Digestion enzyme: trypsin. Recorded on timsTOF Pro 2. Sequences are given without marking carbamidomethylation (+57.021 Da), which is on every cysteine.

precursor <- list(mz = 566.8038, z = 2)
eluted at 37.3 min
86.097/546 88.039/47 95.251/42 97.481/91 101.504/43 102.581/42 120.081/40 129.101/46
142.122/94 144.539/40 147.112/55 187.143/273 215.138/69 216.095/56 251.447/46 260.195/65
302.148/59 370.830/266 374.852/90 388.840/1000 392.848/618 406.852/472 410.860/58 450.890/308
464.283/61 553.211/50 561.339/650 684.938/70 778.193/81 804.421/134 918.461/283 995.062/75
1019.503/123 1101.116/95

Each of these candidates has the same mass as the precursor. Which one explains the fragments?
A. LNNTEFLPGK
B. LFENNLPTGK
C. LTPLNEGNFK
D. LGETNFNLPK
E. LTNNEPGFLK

E: LTNNEPGFLK. Totals of matched b and y ions: 3 for A, 2 for B, 4 for C, 2 for D and 8 for E.

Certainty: very strong, 99%
Marked peaks:
- immonium L/I, 86.097
- immonium F, 120.081
- y1-H2O, 129.101
- y1, 147.112
- a2, 187.143
- b2, 215.138
- y2, 260.195
- int PGF, 302.148
- y4, 464.283
- y5, 561.339
- y7, 804.421
- y8, 918.461
- y9, 1019.503